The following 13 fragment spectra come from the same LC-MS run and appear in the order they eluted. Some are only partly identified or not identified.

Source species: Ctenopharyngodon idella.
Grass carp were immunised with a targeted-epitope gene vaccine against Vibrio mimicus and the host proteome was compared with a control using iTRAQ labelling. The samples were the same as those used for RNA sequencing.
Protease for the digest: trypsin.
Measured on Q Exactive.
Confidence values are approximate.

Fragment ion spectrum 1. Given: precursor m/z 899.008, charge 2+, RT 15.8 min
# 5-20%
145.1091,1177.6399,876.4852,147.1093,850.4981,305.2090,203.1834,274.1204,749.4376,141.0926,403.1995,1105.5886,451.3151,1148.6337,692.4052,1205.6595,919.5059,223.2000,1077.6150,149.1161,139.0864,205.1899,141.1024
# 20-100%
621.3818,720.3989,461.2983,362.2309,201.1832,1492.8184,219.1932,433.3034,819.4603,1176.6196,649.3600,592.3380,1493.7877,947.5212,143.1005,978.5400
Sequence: [+304.2054]-GVMGAVGATGAP[+15.9949]GK[+304.2054]
Estimated confidence: leaning, 75%
Neutral mass: 1796.001 Da
Peaks accounted for: {"305.21": "whole tag", "362.23": "b1", "433.30": "a2", "451.32": "y1", "461.30": "b2", "592.34": "b3", "621.38": "y3", "649.36": "b4", "692.41": "a5", "720.40": "b5", "749.44": "y5", "819.46": "b6", "876.49": "b7", "947.52": "b8", "978.54": "y8", "1077.62": "y9", "1105.59": "b10", "1148.63": "a11", "1176.62": "b11", "1205.66": "y11"}

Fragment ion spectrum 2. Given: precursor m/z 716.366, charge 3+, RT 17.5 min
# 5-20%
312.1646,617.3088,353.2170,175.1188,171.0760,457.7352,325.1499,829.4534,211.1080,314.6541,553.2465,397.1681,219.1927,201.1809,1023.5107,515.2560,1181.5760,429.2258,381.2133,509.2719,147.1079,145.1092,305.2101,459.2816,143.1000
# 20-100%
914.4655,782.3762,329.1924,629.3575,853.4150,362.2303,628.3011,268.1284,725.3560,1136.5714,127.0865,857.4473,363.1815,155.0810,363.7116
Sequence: [+304.2054]-GPP[+15.9949]GPMGPP[+15.9949]GLAGPP[+15.9949]GEPGR
Estimated confidence: leaning, 70%
Neutral mass: 2146.076 Da
Peaks accounted for: {"127.09": "GP-CO internal", "155.08": "GP internal", "171.08": "P[+15.9949]G internal", "175.12": "y1", "211.11": "PP[+15.9949] internal", "268.13": "PP[+15.9949]G internal", "305.21": "whole tag", "312.16": "y3-NH3", "314.65": "y6++", "325.15": "GPP[+15.9949]G internal", "329.19": "y3", "362.23": "b1", "363.18": "y7++", "381.21": "PP[+15.9949]GL internal", "397.17": "PP[+15.9949]GE internal", "459.28": "b2", "509.27": "PP[+15.9949]GLAG internal", "515.26": "y5", "617.31": "y13++", "628.30": "y6", "629.36": "b4", "725.36": "y7", "782.38": "y8", "829.45": "a6", "853.42": "y9", "857.45": "b6", "914.47": "b7", "1023.51": "y11", "1136.57": "y12", "1181.58": "b10"}

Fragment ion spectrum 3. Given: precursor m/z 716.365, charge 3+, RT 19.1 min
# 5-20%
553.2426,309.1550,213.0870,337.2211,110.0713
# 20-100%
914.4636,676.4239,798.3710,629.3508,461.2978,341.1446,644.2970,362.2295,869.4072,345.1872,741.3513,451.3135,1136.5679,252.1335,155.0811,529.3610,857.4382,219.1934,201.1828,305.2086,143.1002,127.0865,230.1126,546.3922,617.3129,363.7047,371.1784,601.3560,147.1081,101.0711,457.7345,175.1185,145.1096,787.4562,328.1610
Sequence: [+304.2054]-GPP[+15.9949]GPMGPPGLAGPP[+15.9949]GEP[+15.9949]GR
Estimated confidence: leaning, 70%
Neutral mass: 2146.073 Da
Peaks accounted for: {"127.09": "GP-CO internal", "155.08": "GP internal", "175.12": "y1", "252.13": "GPP internal", "305.21": "whole tag", "309.16": "GPPG internal", "328.16": "y3-NH3", "345.19": "y3", "362.23": "b1", "371.18": "y7++", "553.24": "PP[+15.9949]GPMG internal", "601.36": "a4", "617.31": "y13++", "629.35": "b4", "644.30": "y6", "741.35": "y7", "798.37": "y8", "857.44": "b6", "869.41": "y9", "914.46": "b7", "1136.57": "y12"}

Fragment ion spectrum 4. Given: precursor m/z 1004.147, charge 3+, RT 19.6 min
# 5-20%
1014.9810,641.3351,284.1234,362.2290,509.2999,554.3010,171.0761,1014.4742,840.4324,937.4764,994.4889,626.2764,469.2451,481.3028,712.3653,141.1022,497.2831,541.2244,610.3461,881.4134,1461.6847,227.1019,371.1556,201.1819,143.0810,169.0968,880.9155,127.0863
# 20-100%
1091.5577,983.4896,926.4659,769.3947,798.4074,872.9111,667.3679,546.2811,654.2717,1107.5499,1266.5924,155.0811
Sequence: [+304.2054]-GFTGMQGP[+15.9949]P[+15.9949]GP[+15.9949]P[+15.9949]GPSGEPGPAGASGPAGPR
Estimated confidence: tentative, 45%
Other contenders: [+304.2054]-GFTGMQGP[+15.9949]P[+15.9949]GPP[+15.9949]GP[+15.9949]SGEPGPAGASGPAGPR (doubtful, 20%); [+304.2054]-GFTGMQGP[+15.9949]P[+15.9949]GPP[+15.9949]GPSGEP[+15.9949]GPAGASGPAGPR (doubtful, 5%)
Neutral mass: 3009.419 Da
Peaks accounted for (best match): {"127.09": "GP-CO internal", "141.10": "PA-CO internal", "143.08": "GP[+15.9949]-CO internal", "155.08": "GP internal", "169.10": "PA internal", "171.08": "GP[+15.9949] internal", "227.10": "P[+15.9949]P[+15.9949] internal", "284.12": "GP[+15.9949]P[+15.9949] internal", "362.23": "b1", "371.16": "PSGE internal", "469.25": "y11++", "481.30": "a2", "497.28": "y5", "509.30": "b2", "541.22": "P[+15.9949]GPSGE internal", "546.28": "y13++", "554.30": "y6", "610.35": "b3", "641.34": "y7", "667.37": "b4", "712.37": "y8", "769.39": "y9", "798.41": "b5", "840.43": "y10", "872.91": "y20++", "926.47": "b6", "937.48": "y11", "983.49": "b7", "994.49": "y12", "1014.47": "y23++", "1014.98": "y23++ iso1", "1091.56": "y13", "1266.59": "b10", "1461.68": "y17"}

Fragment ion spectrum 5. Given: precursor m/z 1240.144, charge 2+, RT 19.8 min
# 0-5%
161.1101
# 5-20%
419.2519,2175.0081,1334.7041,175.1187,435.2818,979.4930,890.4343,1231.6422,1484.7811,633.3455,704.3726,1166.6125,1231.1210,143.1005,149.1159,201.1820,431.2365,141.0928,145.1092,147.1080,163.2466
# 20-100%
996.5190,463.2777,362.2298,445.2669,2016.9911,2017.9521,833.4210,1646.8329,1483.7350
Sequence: [+304.2054]-GTP[+15.9949]GAEGPTGPAGIP[+15.9949]GPQGIAGQR
Estimated confidence: doubtful, 35%
Neutral mass: 2478.273 Da
Peaks accounted for: {"175.12": "y1", "362.23": "b1", "431.24": "y4", "435.28": "a2", "445.27": "b2-H2O", "463.28": "b2", "633.35": "b4", "704.37": "b5", "833.42": "b6", "890.43": "b7", "979.49": "y10-NH3", "996.52": "y10", "1166.61": "y12", "1231.12": "precursor-H2O++", "1334.70": "y14", "1483.74": "b14", "1646.83": "y18", "2016.99": "y22"}

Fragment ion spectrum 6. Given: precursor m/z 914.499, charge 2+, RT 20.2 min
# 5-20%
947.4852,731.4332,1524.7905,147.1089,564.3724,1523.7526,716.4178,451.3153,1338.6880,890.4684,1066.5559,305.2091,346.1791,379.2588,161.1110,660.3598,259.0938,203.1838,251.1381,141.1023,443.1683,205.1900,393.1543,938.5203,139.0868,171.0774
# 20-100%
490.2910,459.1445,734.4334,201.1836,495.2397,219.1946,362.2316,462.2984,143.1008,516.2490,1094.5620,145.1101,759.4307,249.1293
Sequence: [+304.2054]-GQP[+15.9949]GVMGFP[+15.9949]GP[+15.9949]K[+304.2054]
Estimated confidence: leaning, 75%
Neutral mass: 1826.983 Da
Peaks accounted for: {"171.08": "P[+15.9949]G internal", "305.21": "whole tag", "362.23": "b1", "451.32": "y1", "462.30": "a2", "490.29": "b2", "564.37": "y2", "660.36": "b4", "716.42": "y4-H2O", "731.43": "a5", "734.43": "y4", "759.43": "b5", "890.47": "b6", "938.52": "y6", "947.49": "b7", "1066.56": "a8", "1094.56": "b8", "1338.69": "y10"}

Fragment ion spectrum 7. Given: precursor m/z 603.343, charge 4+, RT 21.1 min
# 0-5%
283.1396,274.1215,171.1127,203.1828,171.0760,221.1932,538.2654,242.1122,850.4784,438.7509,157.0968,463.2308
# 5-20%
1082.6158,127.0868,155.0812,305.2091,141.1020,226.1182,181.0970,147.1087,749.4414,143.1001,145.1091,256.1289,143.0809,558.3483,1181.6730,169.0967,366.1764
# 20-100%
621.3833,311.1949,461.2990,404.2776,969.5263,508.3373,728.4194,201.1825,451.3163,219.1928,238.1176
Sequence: [+304.2054]-VGPP[+15.9949]GPSGIVGPAGPTGAP[+15.9949]GK[+304.2054]
Estimated confidence: leaning, 70%
Neutral mass: 2409.343 Da
Peaks accounted for: {"127.09": "GP-CO internal", "141.10": "PA-CO internal", "143.08": "P[+15.9949]G-CO internal", "155.08": "GP internal", "157.10": "VG internal", "169.10": "PA internal", "171.08": "P[+15.9949]G internal", "171.11": "GI internal", "226.12": "GPA internal", "238.12": "GPT-H2O internal", "242.11": "GPS internal", "256.13": "GPT internal", "283.14": "GPAG internal", "305.21": "whole tag", "311.19": "y3++", "404.28": "b1", "451.32": "y1", "461.30": "b2", "508.34": "y2", "558.35": "b3", "621.38": "y3", "728.42": "b5", "749.44": "y5", "850.48": "y6", "969.53": "b8", "1082.62": "b9", "1181.67": "b10"}

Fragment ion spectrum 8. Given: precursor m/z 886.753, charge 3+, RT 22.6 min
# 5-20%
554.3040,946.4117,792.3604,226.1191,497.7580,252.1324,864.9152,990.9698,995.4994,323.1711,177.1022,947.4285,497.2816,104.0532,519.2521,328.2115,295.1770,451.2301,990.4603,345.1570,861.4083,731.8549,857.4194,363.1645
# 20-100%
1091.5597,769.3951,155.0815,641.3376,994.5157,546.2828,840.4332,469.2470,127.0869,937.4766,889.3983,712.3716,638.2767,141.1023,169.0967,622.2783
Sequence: GFTGMQGPP[+15.9949]GPPGPSGEPGPAGASGPAGPR
Estimated confidence: tentative, 55%
Other contenders: GFTGMQGPPGPP[+15.9949]GPSGEPGPAGASGPAGPR (doubtful, 20%)
Neutral mass: 2657.237 Da
Peaks accounted for (best match): {"104.05": "immonium M", "127.09": "GP-CO internal", "141.10": "PA-CO internal", "155.08": "GP internal", "169.10": "PA internal", "177.10": "a2", "226.12": "GPA internal", "252.13": "GPP internal", "323.17": "PGPA internal", "345.16": "b4-H2O", "363.16": "b4", "451.23": "PGPAGA internal", "469.25": "y11++", "497.28": "y5", "497.76": "y12++", "546.28": "y13++", "554.30": "y6", "641.34": "y7", "712.37": "y8", "769.40": "y9", "840.43": "y10", "889.40": "b9", "937.48": "y11", "946.41": "b10", "994.52": "y12", "1091.56": "y13"}

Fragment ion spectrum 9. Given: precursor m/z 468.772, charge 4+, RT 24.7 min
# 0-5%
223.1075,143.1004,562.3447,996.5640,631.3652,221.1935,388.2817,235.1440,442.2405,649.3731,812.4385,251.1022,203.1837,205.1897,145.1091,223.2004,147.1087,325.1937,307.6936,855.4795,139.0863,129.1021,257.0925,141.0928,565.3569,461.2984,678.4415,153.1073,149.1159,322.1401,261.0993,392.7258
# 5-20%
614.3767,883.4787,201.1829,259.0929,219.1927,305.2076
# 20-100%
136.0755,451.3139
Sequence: K[+304.2054]ESYAIYVYK[+304.2054]
Estimated confidence: fairly confident, 85%
Modified residues: an iTRAQ 8-plex tag on K1 and an iTRAQ 8-plex tag on K10; Calculated mass: 1871.0654 Da; Protein's organism: Ctenopharyngodon idella; Neutral mass: 1871.059 Da
Peaks accounted for: {"136.08": "immonium Y", "223.11": "SY-CO internal", "251.10": "SY internal", "305.21": "whole tag", "307.69": "y2++", "325.19": "b3++", "442.24": "b5++", "451.31": "y1", "562.34": "b2", "614.38": "y2", "631.37": "b3-H2O", "649.37": "b3", "812.44": "b4", "855.48": "a5", "883.48": "b5", "996.56": "b6"}

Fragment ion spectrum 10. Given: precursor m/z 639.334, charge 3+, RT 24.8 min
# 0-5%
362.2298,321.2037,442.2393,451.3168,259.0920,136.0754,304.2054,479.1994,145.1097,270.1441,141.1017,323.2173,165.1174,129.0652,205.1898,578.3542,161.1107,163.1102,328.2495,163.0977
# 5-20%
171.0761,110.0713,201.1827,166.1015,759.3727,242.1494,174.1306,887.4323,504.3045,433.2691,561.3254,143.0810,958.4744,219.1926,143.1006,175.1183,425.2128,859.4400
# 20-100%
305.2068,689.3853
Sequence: [+304.2054]-GAAGQP[+15.9949]GVAGAP[+15.9949]GFP[+15.9949]GPR
Estimated confidence: leaning, 70%
Neutral mass: 1914.980 Da
Peaks accounted for: {"175.12": "y1", "270.14": "P[+15.9949]GV internal", "362.23": "b1", "425.21": "y4-NH3", "433.27": "b2", "442.24": "y4", "504.30": "b3", "561.33": "b4", "689.39": "b5", "759.37": "y7", "887.43": "y9", "958.47": "y10"}

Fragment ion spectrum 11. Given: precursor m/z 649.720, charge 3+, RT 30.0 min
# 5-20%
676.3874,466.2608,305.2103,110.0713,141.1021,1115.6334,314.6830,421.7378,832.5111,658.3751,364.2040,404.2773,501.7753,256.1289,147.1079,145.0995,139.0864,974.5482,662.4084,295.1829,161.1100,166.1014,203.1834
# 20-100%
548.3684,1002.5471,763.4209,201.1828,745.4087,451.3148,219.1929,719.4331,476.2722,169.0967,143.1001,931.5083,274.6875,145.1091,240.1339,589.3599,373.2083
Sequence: [+304.2054]-GNLSSPAAIIGNPK[+304.2054]
Estimated confidence: confident, 99%
Modified residues: an iTRAQ 8-plex tag on the N-terminus and an iTRAQ 8-plex tag on K14; Calculated mass: 1946.1410 Da; Protein's organism: Ctenopharyngodon idella; Neutral mass: 1946.138 Da
Peaks accounted for: {"141.10": "PA-CO internal", "169.10": "PA internal", "240.13": "PAA internal", "256.13": "SPA internal", "274.69": "y2++", "305.21": "whole tag", "451.31": "y1", "476.27": "b2", "548.37": "y2", "589.36": "b3", "658.38": "b4-H2O", "662.41": "y3", "676.39": "b4", "719.43": "y4", "745.41": "b5-H2O", "763.42": "b5", "832.51": "y5", "931.51": "b7", "974.55": "a8", "1002.55": "b8", "1115.63": "b9"}

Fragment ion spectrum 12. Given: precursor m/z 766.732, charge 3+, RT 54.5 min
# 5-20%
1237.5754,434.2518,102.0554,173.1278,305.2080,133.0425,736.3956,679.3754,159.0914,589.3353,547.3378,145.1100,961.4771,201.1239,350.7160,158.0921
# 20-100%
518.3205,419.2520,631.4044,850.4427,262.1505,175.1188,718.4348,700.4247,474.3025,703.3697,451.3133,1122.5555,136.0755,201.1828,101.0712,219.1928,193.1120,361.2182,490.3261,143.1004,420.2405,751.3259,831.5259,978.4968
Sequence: [+304.2054]-NVLSLTEDGSQFNN[+0.9840]LVSR
Estimated confidence: confident, 98%
Modified residues: an iTRAQ 8-plex tag on the N-terminus and deamidation on N14; Calculated mass: 2297.1806 Da; Protein's organism: Ctenopharyngodon idella; Neutral mass: 2297.174 Da
Peaks accounted for: {"101.07": "immonium Q", "102.06": "immonium E", "158.09": "y1-NH3", "173.13": "LS-CO internal", "175.12": "y1", "201.12": "LS internal", "262.15": "y2", "361.22": "y3", "419.25": "b1", "474.30": "y4", "490.33": "a2", "518.32": "b2", "589.34": "y5", "631.40": "b3", "700.42": "b4-H2O", "703.37": "y6", "718.43": "b4", "831.53": "b5", "850.44": "y7", "961.48": "y8-NH3", "978.50": "y8", "1122.56": "y10", "1237.58": "y11"}

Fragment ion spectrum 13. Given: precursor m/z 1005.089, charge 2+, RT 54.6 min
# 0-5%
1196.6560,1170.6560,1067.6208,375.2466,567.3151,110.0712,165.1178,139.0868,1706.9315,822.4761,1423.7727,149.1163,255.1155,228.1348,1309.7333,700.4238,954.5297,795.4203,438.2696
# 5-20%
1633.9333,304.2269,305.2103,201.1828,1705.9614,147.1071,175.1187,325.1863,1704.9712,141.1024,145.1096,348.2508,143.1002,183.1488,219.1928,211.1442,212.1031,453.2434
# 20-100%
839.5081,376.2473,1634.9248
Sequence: [+304.2054]-APLNLEIDPNIQIVR
Estimated confidence: confident, 99%
Modified residues: an iTRAQ 8-plex tag on the N-terminus; Calculated mass: 2008.1624 Da; Protein's organism: Ctenopharyngodon idella; Neutral mass: 2008.163 Da
Peaks accounted for: {"175.12": "y1", "183.15": "PL-CO internal", "211.14": "PL internal", "212.10": "PN internal", "228.13": "LN internal", "305.21": "whole tag", "325.19": "PLN internal", "348.25": "a1", "376.25": "b1", "438.27": "PLNL internal", "453.24": "PNIQ internal", "700.42": "b4", "822.48": "y7-NH3", "839.51": "y7", "954.53": "y8", "1067.62": "y9", "1170.66": "b8", "1196.66": "y10", "1309.73": "y11", "1423.77": "y12", "1633.93": "y14", "1634.92": "y14 iso1"}